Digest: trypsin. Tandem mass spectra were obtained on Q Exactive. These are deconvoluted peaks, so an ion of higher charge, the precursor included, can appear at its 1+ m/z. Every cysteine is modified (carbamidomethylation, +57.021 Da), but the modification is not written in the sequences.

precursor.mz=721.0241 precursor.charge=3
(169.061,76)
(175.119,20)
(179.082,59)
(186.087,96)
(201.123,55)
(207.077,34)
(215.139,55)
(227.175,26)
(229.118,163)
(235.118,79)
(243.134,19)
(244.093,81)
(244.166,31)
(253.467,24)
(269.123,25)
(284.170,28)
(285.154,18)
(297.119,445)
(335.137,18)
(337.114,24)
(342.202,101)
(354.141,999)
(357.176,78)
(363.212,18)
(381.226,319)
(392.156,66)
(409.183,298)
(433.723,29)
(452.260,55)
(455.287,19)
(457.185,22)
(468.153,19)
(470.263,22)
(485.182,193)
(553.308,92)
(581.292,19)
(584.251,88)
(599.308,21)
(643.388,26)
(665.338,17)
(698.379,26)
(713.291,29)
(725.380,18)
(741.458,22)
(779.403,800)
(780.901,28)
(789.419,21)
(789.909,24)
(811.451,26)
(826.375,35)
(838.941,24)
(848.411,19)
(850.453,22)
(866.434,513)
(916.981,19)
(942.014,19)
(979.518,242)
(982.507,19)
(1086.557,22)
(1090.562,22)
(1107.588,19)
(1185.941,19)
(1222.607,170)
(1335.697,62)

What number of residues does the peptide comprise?
The peptide has 20 residues.

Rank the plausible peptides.
1) [Gln->pyro-Glu]-QGQGMVELLDQLSPETAPHK (confidence 0.99)

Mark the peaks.
354.141	b4
779.403	y7
866.434	y8
297.119	b3
381.226	y3
979.518	y9
485.182	b5
1222.607	y11
229.118	internal VE
342.202	internal VEL
186.087	internal GQ
553.308	y5
584.251	b6
244.093	internal DQ
235.118	internal PH
357.176	internal LDQ
169.061	b2
1335.697	y12
452.260	y4
201.123	internal LS
215.139	internal EL-CO
826.375	b8
713.291	b7
433.723	y8++
284.170	y2
780.901	y14-NH3++
227.175	internal LL
269.123	a3
337.114	b4-NH3
838.941	y15++
470.263	internal LLDQ
1090.562	y10-NH3
457.185	a5
789.419	y14++
455.287	internal VELL
468.153	b5-NH3
243.134	internal EL
1107.588	y10
363.212	y3-H2O

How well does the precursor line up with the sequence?
Compared with the calculated m/z (721.0246), the error amounts to -0.8 ppm.

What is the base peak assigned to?
The identity of the m/z 354.141 peak is b4: the first 4 residues (QGQG), charge 1+.

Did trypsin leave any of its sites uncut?
No, none.

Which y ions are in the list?
y2, y3, y4, y5, y7, y8, y9, y10, y11, y12, y14 and y15.